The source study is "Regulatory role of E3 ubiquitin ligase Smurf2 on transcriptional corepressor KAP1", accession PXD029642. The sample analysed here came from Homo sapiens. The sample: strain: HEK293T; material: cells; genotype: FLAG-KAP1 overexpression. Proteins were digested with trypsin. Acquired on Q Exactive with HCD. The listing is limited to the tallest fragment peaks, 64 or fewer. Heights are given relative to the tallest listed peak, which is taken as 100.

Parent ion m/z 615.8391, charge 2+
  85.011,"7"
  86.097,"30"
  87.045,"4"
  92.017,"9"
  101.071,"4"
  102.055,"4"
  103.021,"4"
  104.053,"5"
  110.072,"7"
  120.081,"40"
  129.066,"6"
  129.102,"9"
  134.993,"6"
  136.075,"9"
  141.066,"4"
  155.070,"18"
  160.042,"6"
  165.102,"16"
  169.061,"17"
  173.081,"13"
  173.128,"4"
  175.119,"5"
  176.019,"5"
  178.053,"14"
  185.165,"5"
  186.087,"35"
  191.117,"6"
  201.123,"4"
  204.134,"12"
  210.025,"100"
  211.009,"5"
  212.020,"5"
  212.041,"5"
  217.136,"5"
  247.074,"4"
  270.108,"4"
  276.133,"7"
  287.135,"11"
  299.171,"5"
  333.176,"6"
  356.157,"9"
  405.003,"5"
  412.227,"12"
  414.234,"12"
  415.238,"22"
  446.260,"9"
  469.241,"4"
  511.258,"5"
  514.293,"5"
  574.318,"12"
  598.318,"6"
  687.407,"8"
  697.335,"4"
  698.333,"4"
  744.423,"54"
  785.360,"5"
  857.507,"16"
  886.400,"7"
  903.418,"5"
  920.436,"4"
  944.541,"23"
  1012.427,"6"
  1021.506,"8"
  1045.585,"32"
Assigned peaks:
  204.13 y2 +GK
  333.18 y3 +E
  446.26 y4 +L
  574.32 y5 +Q
  687.41 y6 +I
  744.42 y7 +G
  857.51 y8 +I
  944.54 y9 +S
  1045.59 y10 +T
  186.09 b2 +GQ
  287.14 b3 +T
  129.10 y1-H2O
  514.29 y10-H2O²⁺
  169.06 b2-NH3
  270.11 b3-NH3
  356.16 b4-H2O
  469.24 b5-H2O
  299.17 GIQ internal
  86.10 imm. L/I
  101.07 imm. Q
  102.06 imm. E
Peptide: GQTSIGIQLEGK
Certainty: 99%
Chemical formula: C52H91N15O19
Theoretical neutral mass: 1229.6616 Da
Mass error: +1.7 ppm
Backbone bonds with an ion: 9 of 11